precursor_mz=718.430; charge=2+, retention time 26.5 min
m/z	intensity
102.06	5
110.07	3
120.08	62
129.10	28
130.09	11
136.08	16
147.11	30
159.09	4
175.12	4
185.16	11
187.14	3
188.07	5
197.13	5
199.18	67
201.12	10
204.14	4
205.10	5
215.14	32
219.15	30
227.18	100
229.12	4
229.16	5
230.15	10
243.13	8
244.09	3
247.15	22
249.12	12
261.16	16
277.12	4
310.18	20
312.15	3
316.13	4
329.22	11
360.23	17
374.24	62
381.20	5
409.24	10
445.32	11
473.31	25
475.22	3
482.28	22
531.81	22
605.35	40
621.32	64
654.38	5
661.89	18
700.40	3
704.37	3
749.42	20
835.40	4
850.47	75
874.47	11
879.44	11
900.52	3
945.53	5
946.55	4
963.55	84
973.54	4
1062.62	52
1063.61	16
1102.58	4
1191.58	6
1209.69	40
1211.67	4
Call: ILFVITKPDVYK - 0.99
Mods: none
Calculated monoisotopic mass: 1434.8486 Da
Observed mass: 1434.845 Da
Order not fixed by the main ion series: P8-D9
Identified fragments:
120.08: immonium F
129.10: y1-H2O
130.09: y1-NH3
136.08: immonium Y
147.11: y1
187.14: internal-IT-CO
197.13: internal-IT-H2O
199.18: a2
215.14: internal-IT
219.15: internal-FV-CO
227.18: b2
230.15: internal-TK
247.15: internal-FV
261.16: internal-LF
310.18: y2
312.15: internal-PDV
360.23: internal-LFV
374.24: b3
409.24: y3
445.32: a4
473.31: b4
475.22: internal-PDVY
482.28: y8 2+
531.81: y9 2+
605.35: y10 2+
621.32: y5
661.89: y11 2+
749.42: y6
850.47: y7
945.53: y8-H2O
963.55: y8
1062.62: y9
1209.69: y10

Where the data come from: Sample organism: Homo sapiens. Sample conditions: run type: fraction series; strain: Hep3B; material: cells; health: hepatocellular carcinoma; method: Q Exactive, data-dependent LC-MS/MS; fraction: fraction 21. Peptide fragmentation: HCD.